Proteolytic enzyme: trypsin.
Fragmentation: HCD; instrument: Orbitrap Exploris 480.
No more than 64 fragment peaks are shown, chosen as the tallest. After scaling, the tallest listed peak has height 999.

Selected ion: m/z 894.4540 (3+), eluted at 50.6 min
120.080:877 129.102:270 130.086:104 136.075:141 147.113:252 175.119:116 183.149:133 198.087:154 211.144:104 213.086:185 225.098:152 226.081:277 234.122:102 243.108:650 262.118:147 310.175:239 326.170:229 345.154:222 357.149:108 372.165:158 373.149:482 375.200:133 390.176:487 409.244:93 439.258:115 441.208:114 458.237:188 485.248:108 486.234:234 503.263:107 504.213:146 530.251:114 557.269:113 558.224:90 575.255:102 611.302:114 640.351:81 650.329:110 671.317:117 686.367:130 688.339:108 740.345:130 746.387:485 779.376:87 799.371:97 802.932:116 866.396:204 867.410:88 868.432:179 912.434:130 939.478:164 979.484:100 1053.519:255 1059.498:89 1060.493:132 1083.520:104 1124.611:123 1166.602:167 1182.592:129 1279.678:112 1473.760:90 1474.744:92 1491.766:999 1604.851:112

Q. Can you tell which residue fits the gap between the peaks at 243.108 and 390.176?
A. Between the peaks lies a gap of 147.068, matching phenylalanine (F), for which the residue mass is 147.068.

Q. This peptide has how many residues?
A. Residues: 23.

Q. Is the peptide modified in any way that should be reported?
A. Yes - deamidation on N12.

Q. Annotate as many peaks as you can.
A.
147.113  y1
310.175  y2
409.244  y3
611.302  y5
740.345  y6
868.432  y7
939.478  y8
1053.519  y9
1166.602  y10
1279.678  y11
640.351  y11++
1491.766  y13
746.387  y13++
1604.851  y14
802.932  y14++
243.108  b2
390.176  b3
503.263  b4
688.339  b6
129.102  y1-H2O
130.086  y1-NH3
1473.760  y13-H2O
1474.744  y13-NH3
225.098  b2-H2O
226.081  b2-NH3
372.165  b3-H2O
373.149  b3-NH3
485.248  b4-H2O
486.234  b4-NH3
557.269  b5-NH3
671.317  b6-NH3
799.371  b7-NH3
912.434  b8-H2O
1059.498  b9-H2O
183.149  int. LP-CO
211.144  int. LP
213.086  int. PN(+0.98)
234.122  int. NF-CO
262.118  int. NF
326.170  int. LPN(+0.98)
357.149  int. NQN
375.200  int. NFL
439.258  int. LPN(+0.98)L
120.080  immonium F
136.075  immonium Y

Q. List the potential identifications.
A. QNFLANQNFLPN(+0.98)LLNAKESDVYK
Confidence: 0.95

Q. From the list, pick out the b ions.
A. b2, b3, b4 and b6.

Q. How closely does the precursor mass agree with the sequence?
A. The calculated m/z equals 894.4572; accordingly, the error equals -3.5 ppm.